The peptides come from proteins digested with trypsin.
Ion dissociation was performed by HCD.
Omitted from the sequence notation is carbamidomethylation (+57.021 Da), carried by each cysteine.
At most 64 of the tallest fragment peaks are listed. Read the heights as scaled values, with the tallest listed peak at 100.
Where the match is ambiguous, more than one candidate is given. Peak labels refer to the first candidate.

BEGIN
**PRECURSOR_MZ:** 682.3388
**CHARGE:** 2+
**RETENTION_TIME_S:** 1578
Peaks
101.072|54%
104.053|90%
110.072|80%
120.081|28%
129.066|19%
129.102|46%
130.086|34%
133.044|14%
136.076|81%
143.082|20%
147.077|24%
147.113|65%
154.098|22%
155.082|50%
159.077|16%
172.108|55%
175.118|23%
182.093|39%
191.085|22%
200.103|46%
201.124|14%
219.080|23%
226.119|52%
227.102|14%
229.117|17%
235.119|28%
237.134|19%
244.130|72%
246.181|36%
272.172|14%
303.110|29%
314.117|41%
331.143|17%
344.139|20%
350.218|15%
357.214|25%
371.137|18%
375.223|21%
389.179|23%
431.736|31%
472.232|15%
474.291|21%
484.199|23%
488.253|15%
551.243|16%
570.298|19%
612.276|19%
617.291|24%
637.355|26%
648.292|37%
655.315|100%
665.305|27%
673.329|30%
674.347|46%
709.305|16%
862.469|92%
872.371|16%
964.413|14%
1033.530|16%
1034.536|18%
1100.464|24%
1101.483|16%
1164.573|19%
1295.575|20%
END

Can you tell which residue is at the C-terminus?
Lysine, i.e. K.

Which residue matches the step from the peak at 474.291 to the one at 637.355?
Peak-to-peak difference 163.064; matches tyrosine (Y), residue mass 163.063.

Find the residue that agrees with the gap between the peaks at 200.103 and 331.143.
It works out to 131.040, which fits methionine (M) (residue mass 131.040).

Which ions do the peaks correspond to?
147.113 y1 +K, 246.181 y2 +V, 375.223 y3 +E, 474.291 y4 +V, 637.355 y5 +Y, 862.469 y7 +PQ, 431.736 y7^2+, 1033.530 y9 +GN, 1164.573 y10 +M, 200.103 b2 +QA, 331.143 b3 +M, 129.102 y1-H2O, 130.086 y1-NH3, 357.214 y3-H2O, 182.093 b2-H2O, 314.117 b3-NH3, 371.137 b4-NH3, 484.199 b5-H2O, 709.305 b7-H2O, 872.371 b8-H2O, 101.072 a1, 172.108 a2, 673.329 parent-H2O^2+, 201.124 internal VE-CO, 226.119 internal PQ, 229.117 internal VE, 303.110 internal MGN, 389.179 internal PQY, 488.253 internal PQYV, 617.291 internal PQYVE, 104.053 Imm-M, 136.076 Imm-Y, 1034.536 y9 iso1

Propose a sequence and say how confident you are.
- QAMGNPQYVEVK [secure]

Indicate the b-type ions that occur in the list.
b2 and b3.